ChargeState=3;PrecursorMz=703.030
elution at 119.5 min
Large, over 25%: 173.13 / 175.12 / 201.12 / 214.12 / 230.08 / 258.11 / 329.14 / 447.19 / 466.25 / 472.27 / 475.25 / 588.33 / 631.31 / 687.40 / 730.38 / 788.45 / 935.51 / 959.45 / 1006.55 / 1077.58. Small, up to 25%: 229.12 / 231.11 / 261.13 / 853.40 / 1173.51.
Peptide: M[Oxidation]LADLAVNDAAAFTVLADAAK 0.99
Matched intensity: 77%
Bonds covered: 12 of 20
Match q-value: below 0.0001
Observed mass: 2106.068 Da
What each peak is:
m/z 201.12: y2-NH3
m/z 214.12: internal VN
m/z 229.12: internal DL
m/z 230.08: internal ND
m/z 258.11: internal DAA
m/z 261.13: b2
m/z 329.14: internal VND
m/z 447.19: b4
m/z 475.25: y5
m/z 588.33: y6
m/z 631.31: b6
m/z 687.40: y7
m/z 730.38: b7
m/z 788.45: y8
m/z 935.51: y9
m/z 959.45: b9
m/z 1006.55: y10
m/z 1077.58: y11

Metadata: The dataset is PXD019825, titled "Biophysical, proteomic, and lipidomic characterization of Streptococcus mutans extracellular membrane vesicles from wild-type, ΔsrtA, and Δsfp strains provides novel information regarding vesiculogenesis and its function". The biological material was derived from Streptococcus mutans serotype C. Sample details: material: cytoplasmic membrane; medium: Terleckyj defined medium; genotype: srtA deletion. Enzyme used for proteolysis: trypsin. The data come from Q Exactive HF.